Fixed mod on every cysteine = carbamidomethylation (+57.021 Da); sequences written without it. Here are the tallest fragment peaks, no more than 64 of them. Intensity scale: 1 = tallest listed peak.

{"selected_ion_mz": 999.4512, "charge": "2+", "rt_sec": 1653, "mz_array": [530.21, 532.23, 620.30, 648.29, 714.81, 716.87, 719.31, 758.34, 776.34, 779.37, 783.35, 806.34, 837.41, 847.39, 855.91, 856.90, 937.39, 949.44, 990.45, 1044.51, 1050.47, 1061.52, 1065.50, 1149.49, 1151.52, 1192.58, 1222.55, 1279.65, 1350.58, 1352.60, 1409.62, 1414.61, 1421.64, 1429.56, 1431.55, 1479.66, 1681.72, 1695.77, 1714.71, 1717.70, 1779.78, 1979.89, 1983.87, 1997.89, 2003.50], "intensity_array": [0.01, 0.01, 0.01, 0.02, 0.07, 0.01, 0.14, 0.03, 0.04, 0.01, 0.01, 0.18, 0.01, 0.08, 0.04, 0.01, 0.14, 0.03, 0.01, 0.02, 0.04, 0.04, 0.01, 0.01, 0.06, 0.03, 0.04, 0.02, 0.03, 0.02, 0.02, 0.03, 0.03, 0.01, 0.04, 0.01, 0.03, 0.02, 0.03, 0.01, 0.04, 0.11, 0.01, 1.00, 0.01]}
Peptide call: AFVDSGAQATIMSPSCAER - 99%
Mods: only the fixed ones | Elemental formula: C82H132N24O30S2 | Theoretical neutral mass: 1996.8983 Da | Error: -5.2 ppm | Explained intensity: 76% | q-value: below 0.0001 | Protein: DNA damage-inducible protein 1 (PDIGIT_LOCUS10339, A0A9W4UJQ3) | Precursor neutral mass: 1996.888 Da | Residues the ladder does not order: A1-F2, V3-D4, S5-G6, P14-R19
Peak identities: a7+ 620.30, b7+ 648.29, y6+ 719.31, b8-H2O+ 758.34, b8+ 776.34, y15++ 783.35, y7+ 806.34, b9+ 847.39, y8+ 937.39, precursor-H2O++ 990.45, b11-NH3+ 1044.51, y9+ 1050.47, b11+ 1061.52, y10+ 1151.52, b12+ 1192.58, y11+ 1222.55, y12+ 1350.58, y13+ 1421.64, y17+ 1779.78, precursor+ 1997.89

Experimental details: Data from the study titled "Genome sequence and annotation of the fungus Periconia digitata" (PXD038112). Sample: Periconia digitata. Sample conditions: strain: Y3 (CNCM I-4278); material: mycelium. Digestion enzyme: trypsin. Acquisition instrument: timsTOF Pro.